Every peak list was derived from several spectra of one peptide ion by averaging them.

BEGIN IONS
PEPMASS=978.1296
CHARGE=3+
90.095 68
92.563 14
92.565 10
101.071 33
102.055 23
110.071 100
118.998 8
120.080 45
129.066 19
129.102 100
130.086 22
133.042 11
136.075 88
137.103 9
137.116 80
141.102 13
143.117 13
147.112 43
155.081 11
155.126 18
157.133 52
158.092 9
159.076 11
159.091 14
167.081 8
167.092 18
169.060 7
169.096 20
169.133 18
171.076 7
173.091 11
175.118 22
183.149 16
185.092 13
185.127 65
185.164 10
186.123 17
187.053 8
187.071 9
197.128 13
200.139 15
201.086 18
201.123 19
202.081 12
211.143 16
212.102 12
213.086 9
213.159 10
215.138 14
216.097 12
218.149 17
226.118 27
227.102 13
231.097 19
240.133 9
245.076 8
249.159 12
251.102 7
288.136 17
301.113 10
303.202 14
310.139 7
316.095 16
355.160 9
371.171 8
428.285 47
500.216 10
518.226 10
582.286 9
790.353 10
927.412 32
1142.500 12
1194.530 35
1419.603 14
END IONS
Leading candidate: ALCTELNAQGSINVVNYSQHDEQDGVK [fairly confident]
Chemical formula: C122H194N36O46S; Calculated mass: 2931.3669 Da; Source protein: Glycine cleavage system transcriptional repressor (gcvR, P0A9I3); Protein positions: 164-190
Ion assignments: y1 at 147.112 | y3 at 303.202 | y7 at 790.353 | y8 at 927.412 | y10 at 1142.500 | y12 at 1419.603 | b2 at 185.127 | b3 at 288.136 | b5 at 518.226 | y1-18 at 129.102 | y1-17 at 130.086 | b4-18 at 371.171 | b5-18 at 500.216 | a2 at 157.133 | internal QDG at 301.113 | imm. Q at 101.071 | imm. E at 102.055 | imm. H at 110.071 | imm. Y at 136.075

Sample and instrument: Sampled organism(s): Escherichia coli. MS/MS fragmentation: HCD.